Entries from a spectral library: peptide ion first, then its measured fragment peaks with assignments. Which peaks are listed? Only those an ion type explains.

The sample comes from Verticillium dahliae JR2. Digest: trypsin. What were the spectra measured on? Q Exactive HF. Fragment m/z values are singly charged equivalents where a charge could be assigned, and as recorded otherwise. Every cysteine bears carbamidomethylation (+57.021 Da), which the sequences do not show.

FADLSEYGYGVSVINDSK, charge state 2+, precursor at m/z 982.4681
136.076 15 [immonium Y] / 147.114 4 [y1] / 191.118 16 [a2] / 201.124 13 [internal LS] / 219.113 22 [b2] / 229.119 4 [internal DL]
234.145 20 [y2] / 298.141 3 [internal DLS-H2O] / 316.151 3 [internal DLS] / 334.140 100 [b3] / 349.176 10 [y3] / 380.147 8 [internal SEY]
387.191 5 [internal ADLS] / 419.229 12 [a4] / 445.206 3 [y4-H2O] / 446.190 9 [y4-NH3] / 447.224 5 [b4] / 463.217 47 [y4]
516.238 3 [b5-H2O] / 534.256 4 [b5] / 559.277 4 [y5-NH3] / 576.299 52 [y5] / 645.292 8 [b6-H2O] / 658.350 3 [y6-NH3]
663.303 4 [b6] / 675.372 22 [y6] / 762.398 49 [y7] / 861.463 9 [y8] / 918.488 68 [y9] / 1081.557 20 [y10]
1121.552 5 [y11-NH3] / 1138.576 91 [y11] / 1301.640 67 [y12] / 1430.659 22 [y13] / 1517.729 25 [y14]
P(correct): 0.99

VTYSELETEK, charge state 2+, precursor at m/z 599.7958
84.045 2 [immonium E-H2O] / 84.082 7 [immonium K-NH3] / 86.097 5 [immonium L/I] / 102.056 2 [immonium E] / 129.102 11 [y1-H2O] / 130.087 2 [y1-NH3]
136.076 92 [immonium Y] / 147.113 9 [y1] / 173.129 73 [a2] / 183.114 11 [b2-H2O] / 201.124 36 [b2] / 215.138 2 [internal EL-CO]
217.082 5 [internal SE] / 223.108 8 [internal YS-CO] / 225.125 1 [internal EL-H2O] / 231.097 2 [internal ET] / 233.092 2 [internal YS-H2O] / 237.124 31 [internal TY-CO]
243.134 7 [internal EL] / 251.103 6 [internal YS] / 258.145 7 [y2-H2O] / 265.117 9 [internal TY] / 276.156 8 [y2] / 312.156 2 [internal SEL-H2O]
330.167 3 [internal SEL] / 344.184 2 [internal LET] / 346.175 5 [b3-H2O] / 352.149 2 [internal TYS] / 362.134 6 [internal YSE-H2O] / 377.204 40 [y3]
380.146 8 [internal YSE] / 459.210 5 [internal SELE] / 488.234 10 [y4-H2O] / 506.247 17 [y4] / 619.329 26 [y5] / 730.357 5 [y6-H2O]
748.373 26 [y6] / 817.397 2 [y7-H2O] / 835.405 88 [y7] / 980.456 10 [y8-H2O] / 998.470 100 [y8] / 1081.502 3 [y9-H2O]
1099.511 33 [y9]
P(correct): 0.99

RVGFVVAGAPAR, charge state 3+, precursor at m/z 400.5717
120.081 18 [b2-NH3++] / 129.066 8 [internal AG] / 143.118 11 [internal VA-CO] / 158.093 5 [y1-NH3] / 171.112 5 [internal VA] / 172.108 6 [y3++]
175.119 43 [y1] / 326.181 35 [y3-NH3] / 343.209 25 [y3] / 414.244 6 [y4] / 432.272 6 [a4] / 460.269 49 [b4]
471.267 83 [y5] / 531.341 56 [a5] / 542.305 81 [y6] / 559.337 100 [b5] / 630.406 25 [a6] / 641.371 18 [y7]
658.401 41 [b6]
P(correct): 0.99

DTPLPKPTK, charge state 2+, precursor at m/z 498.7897
70.066 22 [immonium P] / 84.082 6 [immonium K-NH3] / 86.097 5 [immonium L/I] / 129.103 7 [y1-H2O] / 130.086 2 [y1-NH3] / 147.113 7 [y1]
183.150 47 [internal PL-CO] / 189.087 46 [a2] / 199.108 2 [internal TP] / 211.144 30 [internal PL] / 217.083 15 [b2] / 226.155 23 [internal PK]
296.125 10 [b3-H2O] / 314.135 3 [b3] / 327.203 4 [y3-H2O] / 345.214 42 [y3] / 424.256 2 [internal PKPT] / 441.280 2 [y8++]
473.309 3 [y4] / 489.782 7 [precursor-H2O++] / 552.351 8 [y5-H2O] / 570.362 100 [y5] / 683.442 10 [y6] / 780.498 88 [y7]
P(correct): 0.99

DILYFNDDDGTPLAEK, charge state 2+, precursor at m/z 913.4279
129.102 5 [y1-H2O] / 130.087 2 [y1-NH3] / 136.076 25 [immonium Y] / 147.113 7 [y1] / 183.150 5 [internal PL-CO] / 201.123 85 [a2]
211.145 6 [internal PL] / 227.175 1 [internal IL] / 229.118 97 [b2] / 230.077 2 [internal ND] / 249.160 17 [internal LY-CO] / 258.144 9 [y2-H2O]
262.118 5 [internal FN] / 276.155 9 [y2] / 277.154 15 [internal LY] / 282.180 7 [internal PLA] / 283.144 16 [internal YF-CO] / 311.138 6 [internal YF]
324.191 2 [b3-H2O] / 342.202 69 [b3] / 347.194 19 [y3] / 377.145 4 [internal FND] / 383.228 1 [internal TPLA] / 411.224 11 [internal PLAE]
460.130 1 [internal NDDD] / 460.278 2 [y4] / 477.272 1 [a4] / 505.269 8 [b4] / 539.319 5 [y5-H2O] / 557.329 100 [y5]
658.377 5 [y6] / 697.390 1 [y7-H2O] / 715.397 25 [y7] / 830.429 12 [y8] / 945.456 18 [y9] / 1042.468 1 [y10-H2O]
1060.475 13 [y10] / 1157.500 8 [y11-NH3] / 1174.520 45 [y11] / 1303.581 3 [y12-H2O] / 1304.562 7 [y12-NH3] / 1321.589 47 [y12]
1466.646 2 [y13-H2O] / 1484.647 26 [y13]
P(correct): 0.99

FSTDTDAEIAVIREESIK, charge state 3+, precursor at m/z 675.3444
147.113 32 [y1] / 171.077 15 [internal ST-H2O] / 189.087 17 [internal ST] / 201.087 5 [internal AE] / 201.123 5 [internal SI] / 207.113 57 [a2]
235.107 25 [b2] / 260.197 10 [y2] / 288.119 5 [internal TDA] / 316.112 5 [internal DAE] / 318.142 6 [b3-H2O] / 332.108 6 [internal DTD]
347.228 12 [y3] / 403.148 5 [internal DTDA] / 417.162 10 [internal TDAE] / 476.270 5 [y4] / 579.346 14 [y10++] / 643.865 12 [y11++]
679.394 25 [y12++] / 761.405 14 [y6] / 778.412 4 [y14-H2O++] / 835.939 5 [y15-H2O++] / 874.499 23 [y7] / 895.468 66 [y16++]
973.565 33 [y8] / 1044.608 100 [y9] / 1157.688 33 [y10] / 1286.733 20 [y11] / 1357.765 18 [y12] / 1472.794 50 [y13]
1573.846 69 [y14] / 1688.874 78 [y15] / 1771.903 9 [y16-H2O] / 1876.958 69 [y17]
P(correct): 0.99